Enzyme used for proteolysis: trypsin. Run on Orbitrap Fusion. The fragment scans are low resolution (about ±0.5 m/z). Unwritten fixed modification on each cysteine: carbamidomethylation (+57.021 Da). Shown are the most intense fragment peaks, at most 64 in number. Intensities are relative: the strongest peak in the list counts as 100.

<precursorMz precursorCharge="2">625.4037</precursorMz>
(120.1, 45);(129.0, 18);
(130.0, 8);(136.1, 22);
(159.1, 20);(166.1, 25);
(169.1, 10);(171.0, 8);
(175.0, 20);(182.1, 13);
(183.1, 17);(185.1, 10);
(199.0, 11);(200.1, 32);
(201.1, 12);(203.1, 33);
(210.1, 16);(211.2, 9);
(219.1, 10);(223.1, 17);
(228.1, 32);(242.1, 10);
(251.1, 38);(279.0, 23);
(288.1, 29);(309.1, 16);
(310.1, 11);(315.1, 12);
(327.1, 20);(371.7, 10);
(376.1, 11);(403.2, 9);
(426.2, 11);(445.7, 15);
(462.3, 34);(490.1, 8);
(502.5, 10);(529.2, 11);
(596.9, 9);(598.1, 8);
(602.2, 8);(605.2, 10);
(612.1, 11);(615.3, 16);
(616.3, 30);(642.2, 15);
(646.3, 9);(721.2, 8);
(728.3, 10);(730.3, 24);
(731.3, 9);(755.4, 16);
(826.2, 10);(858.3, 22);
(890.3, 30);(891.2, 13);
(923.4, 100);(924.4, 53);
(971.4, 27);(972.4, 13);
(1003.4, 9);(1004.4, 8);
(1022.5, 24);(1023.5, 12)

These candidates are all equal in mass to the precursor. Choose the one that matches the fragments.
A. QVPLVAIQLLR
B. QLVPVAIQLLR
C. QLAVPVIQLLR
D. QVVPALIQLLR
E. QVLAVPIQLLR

Option D. Series b and y, matched ions: 7 for A, 6 for B, 7 for C, 12 for D and 7 for E.

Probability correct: 99%
Marked peaks: 175.0 -> y1+ | 200.1 -> a2+ | 210.1 -> b2-H2O+ | 228.1 -> b2+ | 288.1 -> y2+ | 309.1 -> b3-H2O+ | 327.1 -> b3+ | 462.3 -> y8++ | 529.2 -> y4+ | 616.3 -> p-H2O++ | 755.4 -> y6+ | 923.4 -> y8+ | 924.4 -> y8+ iso1 | 1022.5 -> y9+ | 1023.5 -> y9+ iso1